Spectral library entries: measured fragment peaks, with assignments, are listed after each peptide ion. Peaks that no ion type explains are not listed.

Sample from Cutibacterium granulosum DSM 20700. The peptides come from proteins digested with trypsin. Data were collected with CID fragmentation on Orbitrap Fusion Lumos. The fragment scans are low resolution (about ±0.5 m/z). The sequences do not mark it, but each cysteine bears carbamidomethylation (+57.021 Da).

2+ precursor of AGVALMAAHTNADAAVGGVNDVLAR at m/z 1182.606
(458.27 296) "y4+"
(614.27 169) "b7+"
(667.43 101) "b8-H2O+"
(685.31 189) "b8+"
(687.50 179) "y6+"
(786.54 96) "y7+"
(794.57 89) "a9+"
(822.54 446) "b9+"
(840.70 147) "y17++"
(843.53 207) "y8+"
(900.63 999) "y9+"
(901.48 306) "y9+ M+1"
(905.63 132) "b10-H2O+"
(923.45 282) "b10+"
(999.58 393) "y10+"
(1000.63 119) "y10+ M+1"
(1019.64 198) "b11-H2O+"
(1037.56 122) "b11+"
(1070.67 284) "y11+"
(1071.66 144) "y11+ M+1"
(1095.54 924) "b24++"
(1108.59 192) "b12+"
(1109.56 85) "b12+ M+1"
(1141.69 833) "y12+"
(1142.71 578) "y12+ M+1"
(1173.58 195) "precursor-H2O++"
(1205.64 124) "b13-H2O+"
(1223.65 534) "b13+"
(1224.72 225) "b13+ M+1"
(1256.81 219) "y13+"
(1257.84 107) "y13+ M+1"
(1294.68 182) "b14+"
(1295.71 115) "b14+ M+1"
(1347.66 123) "b15-H2O+"
(1365.64 261) "b15+"
(1366.59 118) "b15+ M+1"
(1441.87 404) "y15+"
(1442.89 140) "y15+ M+1"
(1464.83 453) "b16+"
(1465.94 278) "b16+ M+1"
(1542.95 818) "y16+"
(1543.90 387) "y16+ M+1"
(1661.94 148) "y17-H2O+"
(1677.95 151) "b19+"
(1679.94 644) "y17+"
(1680.96 453) "y17+ M+1"
(1750.94 317) "y18+"
(1751.97 380) "y18+ M+1"
(1822.04 157) "y19+"
(1823.08 159) "y19+ M+1"
(1907.07 241) "b21+"
(1907.92 108) "b21+ M+1"
Confidence in the match: 0.99

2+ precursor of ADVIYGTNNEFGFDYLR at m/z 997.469
(399.20 279) "b4+"
(451.26 154) "y3+"
(534.31 128) "a5+"
(562.34 481) "b5+"
(563.26 176) "b5+ M+1"
(566.29 507) "y4+"
(619.30 228) "b6+"
(713.31 197) "y5+"
(770.44 937) "y6+"
(771.44 147) "y6+ M+1"
(798.66 390) "y13++"
(854.85 494) "y14++"
(917.59 511) "y7+"
(988.66 117) "precursor-H2O++"
(1077.41 151) "b10+"
(1224.63 197) "b11+"
(1263.70 999) "b12-H2O+"
(1264.69 687) "b12-H2O+ M+1"
(1274.72 117) "y10+"
(1281.67 144) "b12+"
(1375.84 387) "y11+"
(1415.62 262) "y12-NH3+"
(1432.88 624) "y12+"
(1578.81 164) "y13-NH3+"
(1595.89 312) "y13+"
(1820.03 232) "b16+"
(1821.05 166) "b16+ M+1"
Confidence in the match: 0.99

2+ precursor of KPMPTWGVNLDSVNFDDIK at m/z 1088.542
(339.21 270) "b3-H2O+"
(357.26 164) "b3+"
(375.21 139) "y3+"
(490.35 215) "y4+"
(637.36 181) "y5+"
(751.48 601) "y6+"
(752.40 173) "y6+ M+1"
(937.60 999) "y8+"
(938.59 521) "y8+ M+1"
(976.08 155) "y17++"
(1011.56 145) "b9+"
(1052.64 348) "y9+"
(1053.78 167) "y9+ M+1"
(1079.69 299) "precursor-H2O++"
(1124.66 121) "b10+"
(1222.70 131) "b11-NH3+"
(1239.71 629) "b11+"
(1279.71 208) "y11+"
(1326.60 131) "b12+"
(1408.84 174) "b13-NH3+"
(1425.86 579) "b13+"
(1426.76 441) "b13+ M+1"
(1435.74 243) "y13+"
(1539.95 120) "b14+"
(1621.93 216) "y14+"
(1784.86 120) "b16-NH3+"
(1801.95 351) "b16+"
(1820.00 559) "y16+"
(1899.97 182) "b17-NH3+"
(1900.92 169) "b17-NH3+ M+1"
(1917.00 362) "b17+"
(1951.00 172) "y17+"
(1951.94 206) "y17+ M+1"
Confidence in the match: 0.99

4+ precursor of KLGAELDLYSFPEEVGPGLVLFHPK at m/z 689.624
(370.32 44) "b4+"
(381.26 22) "y3+"
(619.56 159) "b11++"
(641.41 27) "y5+"
(727.57 101) "b7+"
(728.47 42) "b7+ M+1"
(760.15 999) "y14++"
(840.65 177) "b8+"
(841.58 64) "b8+ M+1"
(877.24 407) "y16++"
(958.99 82) "y17++"
(1003.63 101) "b9+"
(1004.50 40) "b9+ M+1"
(1090.71 71) "b10+"
(1237.77 49) "b11+"
Confidence in the match: 0.99

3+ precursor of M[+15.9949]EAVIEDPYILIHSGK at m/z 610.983
(249.06 62) "a2+"
(259.07 160) "b2-H2O+"
(277.10 393) "b2+"
(291.20 55) "y3+"
(348.13 534) "b3+"
(428.24 157) "y4+"
(447.25 387) "b4+"
(448.24 57) "b4+ M+1"
(451.23 75) "b8++"
(514.54 544) "y9++"
(541.28 180) "y5+"
(560.25 74) "b5+"
(572.13 182) "y10++"
(636.46 347) "y11++"
(646.09 219) "b11++"
(654.41 338) "y6+"
(689.41 53) "b6+"
(693.15 867) "y12++"
(742.49 680) "y13++"
(767.52 142) "y7+"
(778.23 999) "y14++"
(804.25 216) "b7+"
(901.39 62) "b8+"
(1027.63 110) "y9+"
(1028.51 68) "y9+ M+1"
(1064.54 111) "b9+"
Confidence in the match: 0.99